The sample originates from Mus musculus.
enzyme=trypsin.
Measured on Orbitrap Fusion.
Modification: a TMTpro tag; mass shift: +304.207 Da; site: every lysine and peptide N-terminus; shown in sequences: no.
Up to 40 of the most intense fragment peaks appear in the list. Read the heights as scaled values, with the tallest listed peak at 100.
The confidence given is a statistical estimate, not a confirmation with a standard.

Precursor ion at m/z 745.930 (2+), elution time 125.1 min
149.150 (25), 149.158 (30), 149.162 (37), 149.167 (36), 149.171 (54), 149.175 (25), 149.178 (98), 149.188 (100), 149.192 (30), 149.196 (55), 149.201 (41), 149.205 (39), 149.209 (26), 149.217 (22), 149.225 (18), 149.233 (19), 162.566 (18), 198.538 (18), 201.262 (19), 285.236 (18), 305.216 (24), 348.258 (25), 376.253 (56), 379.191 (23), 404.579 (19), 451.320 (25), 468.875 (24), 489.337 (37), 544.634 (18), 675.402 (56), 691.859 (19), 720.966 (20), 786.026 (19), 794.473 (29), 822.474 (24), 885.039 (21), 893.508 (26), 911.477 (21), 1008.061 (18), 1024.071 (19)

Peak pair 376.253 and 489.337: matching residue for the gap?
It works out to 113.084, which fits leucine or isoleucine (L/I) (residue mass 113.084).

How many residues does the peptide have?
Residue count: 8.

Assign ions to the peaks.
451.320,y1
376.253,b1
489.337,b2
675.402,b4
822.474,b5
893.508,b6
348.258,a1
794.473,a5
305.216,whole tag

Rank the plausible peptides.
AIADFAM[+15.9949]K, 99%

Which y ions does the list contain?
y1.

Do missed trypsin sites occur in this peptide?
No site was missed.